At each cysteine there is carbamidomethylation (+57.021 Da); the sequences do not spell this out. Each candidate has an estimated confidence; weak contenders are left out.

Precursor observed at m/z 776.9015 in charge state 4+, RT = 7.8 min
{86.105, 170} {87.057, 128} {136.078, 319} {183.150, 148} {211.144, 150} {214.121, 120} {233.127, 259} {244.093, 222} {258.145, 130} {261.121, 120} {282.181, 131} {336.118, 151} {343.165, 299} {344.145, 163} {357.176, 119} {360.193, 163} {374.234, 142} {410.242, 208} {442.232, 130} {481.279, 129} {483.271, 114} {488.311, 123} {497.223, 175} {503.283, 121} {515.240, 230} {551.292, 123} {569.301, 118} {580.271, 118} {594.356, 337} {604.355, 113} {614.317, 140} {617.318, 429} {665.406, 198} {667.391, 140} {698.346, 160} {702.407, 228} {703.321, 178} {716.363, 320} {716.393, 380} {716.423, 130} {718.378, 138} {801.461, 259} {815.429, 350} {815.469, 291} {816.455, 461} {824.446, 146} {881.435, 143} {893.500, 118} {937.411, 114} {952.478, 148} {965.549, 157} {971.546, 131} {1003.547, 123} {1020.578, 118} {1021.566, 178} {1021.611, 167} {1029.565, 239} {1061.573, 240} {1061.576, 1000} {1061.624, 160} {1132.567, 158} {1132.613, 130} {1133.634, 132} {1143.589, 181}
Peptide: SALNEVPIVYNQTSTQNIAPYVVDEVLK
Confidence: 0.90
PTMs: none
Chemical formula: C139H222N34O46
Calculated mass: 3103.6077 Da
Precursor error: -9.9 ppm
Order not shown by the fragments: S1-E5, P7-I8, V9-I18, P20-Y21, V23-D24, E25-K28
Explained peaks: Y immonium (136.078), int(VDE) (344.145), int(LNE) (357.176), y4 (488.311), b5-H2O (497.223), b5 (515.240), b6 (614.317), y6 (702.407), int(PYVVDE) (703.321), y7 (801.461), b8 (824.446), y9 (1061.576), y20-NH3++ (1132.567), y10 (1132.613)
Probably mixed in: APLAQIAINAGYDGGVVVNEVQK, charge 3, m/z 776.07; its peaks: b3 (282.181), y3 (374.234), b6 (594.356), y5 (617.318), y9 (971.546), b11 (1020.578), y11 (1143.589)

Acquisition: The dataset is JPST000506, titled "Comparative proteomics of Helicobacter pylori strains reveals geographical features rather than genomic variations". The sample: organism: Helicobacter pylori. The digestion used trypsin.